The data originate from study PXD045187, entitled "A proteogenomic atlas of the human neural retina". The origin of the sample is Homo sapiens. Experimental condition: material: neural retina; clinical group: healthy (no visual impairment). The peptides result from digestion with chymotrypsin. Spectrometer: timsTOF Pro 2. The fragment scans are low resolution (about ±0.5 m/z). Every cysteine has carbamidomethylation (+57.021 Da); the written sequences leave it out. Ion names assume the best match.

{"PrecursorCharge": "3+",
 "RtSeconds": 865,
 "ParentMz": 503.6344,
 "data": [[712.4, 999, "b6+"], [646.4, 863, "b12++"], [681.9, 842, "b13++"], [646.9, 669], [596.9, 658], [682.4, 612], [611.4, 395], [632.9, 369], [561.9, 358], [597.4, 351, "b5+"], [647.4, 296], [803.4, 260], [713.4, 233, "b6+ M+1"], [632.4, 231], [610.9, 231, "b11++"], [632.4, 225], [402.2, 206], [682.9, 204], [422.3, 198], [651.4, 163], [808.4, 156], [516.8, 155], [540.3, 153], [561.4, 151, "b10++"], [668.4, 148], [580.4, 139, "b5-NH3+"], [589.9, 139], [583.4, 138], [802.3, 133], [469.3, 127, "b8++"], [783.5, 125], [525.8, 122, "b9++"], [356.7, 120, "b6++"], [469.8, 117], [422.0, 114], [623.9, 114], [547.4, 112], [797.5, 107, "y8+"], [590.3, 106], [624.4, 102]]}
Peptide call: ARQKLDPKIAVAAQ 99%
Error: -1.4 ppm; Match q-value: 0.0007; Protein: Triosephosphate isomerase (TPI1, P60174); Protein positions: 52-65; Organism: Homo sapiens; Termini: one end was not made by the enzyme; Order not shown by the fragments: A1-L5, P7-K8